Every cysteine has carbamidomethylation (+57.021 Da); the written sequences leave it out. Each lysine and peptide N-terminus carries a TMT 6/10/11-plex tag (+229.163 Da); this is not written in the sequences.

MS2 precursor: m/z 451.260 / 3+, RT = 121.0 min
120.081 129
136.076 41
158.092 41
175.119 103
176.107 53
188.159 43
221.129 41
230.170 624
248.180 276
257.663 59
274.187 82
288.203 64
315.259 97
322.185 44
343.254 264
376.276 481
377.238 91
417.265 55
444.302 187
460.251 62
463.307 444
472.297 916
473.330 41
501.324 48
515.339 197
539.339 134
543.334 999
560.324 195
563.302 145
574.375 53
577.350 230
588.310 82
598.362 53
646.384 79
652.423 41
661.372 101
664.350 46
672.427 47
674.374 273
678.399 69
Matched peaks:
- whole tag, 230.170
- a1, 315.259
- b1, 343.254
- y1, 376.276
- a2, 444.302
- y2, 463.307
- b2, 472.297
- a3, 515.339
- b3, 543.334
- y3-NH3, 560.324
- y3, 577.350
- y4-NH3, 661.372
- b4, 674.374
- y4, 678.399
Assignment: LEAMTNSK, 0.99
Chemical formula: C52[13C]8H104N12[15N]2O18S; Theoretical neutral mass: 1350.7583 Da; Intensity explained: 72%; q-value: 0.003; Protein match: Vinculin (VCL, P18206)

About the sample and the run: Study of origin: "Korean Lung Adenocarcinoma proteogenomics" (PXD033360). The sample material stems from Homo sapiens. Proteogenomic study of lung adenocarcinoma in never-smokers lacking EGFR and ALK alterations, integrating genome, transcriptome and TMT-based proteome and phosphoproteome of tumors and adjacent normal tissue. Tumors were classified into proliferation, immune, angiogenesis and metabolism subgroups with distinct outcomes. Each run is one high-pH fraction of a TMT 10-plex set mixing several patients' samples. Experimental condition: material: lung tissue; clinical group: never-smoker lung adenocarcinoma without EGFR or ALK alteration; extract: tryptic peptides, high-pH reversed-phase fraction, global proteome; fraction: 8. Digested with trypsin. MS instrument: Q Exactive | fragmentation: HCD.